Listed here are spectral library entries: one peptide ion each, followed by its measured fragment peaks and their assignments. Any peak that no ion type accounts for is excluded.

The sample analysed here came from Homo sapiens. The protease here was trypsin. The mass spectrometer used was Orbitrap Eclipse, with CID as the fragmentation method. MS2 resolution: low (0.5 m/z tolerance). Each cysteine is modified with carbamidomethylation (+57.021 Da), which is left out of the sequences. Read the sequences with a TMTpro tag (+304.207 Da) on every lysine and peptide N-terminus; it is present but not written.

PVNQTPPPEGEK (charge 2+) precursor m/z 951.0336
BEGIN PEAKS
451.32; 591 y_1
501.37; 535 b_2
615.42; 630 b_3
637.42; 1153 y_3
743.43; 1809 b_4
816.47; 472 a_5
826.53; 969 b_5-18
844.47; 6454 b_5
863.50; 1044 y_5
864.52; 252 y_5 M+1
923.57; 263 b_6-18
960.51; 929 y_6
1038.62; 242 b_7
1039.57; 352 y_7-18
1057.57; 9999 y_7
1058.61; 2169 y_7 M+1
1158.66; 1141 y_8
1159.68; 263 y_8 M+1
1264.73; 672 b_9
1269.63; 224 y_9-17
1400.72; 610 y_10
1401.71; 223 y_10 M+1
1450.69; 536 b_11
END PEAKS
Assignment confidence: confident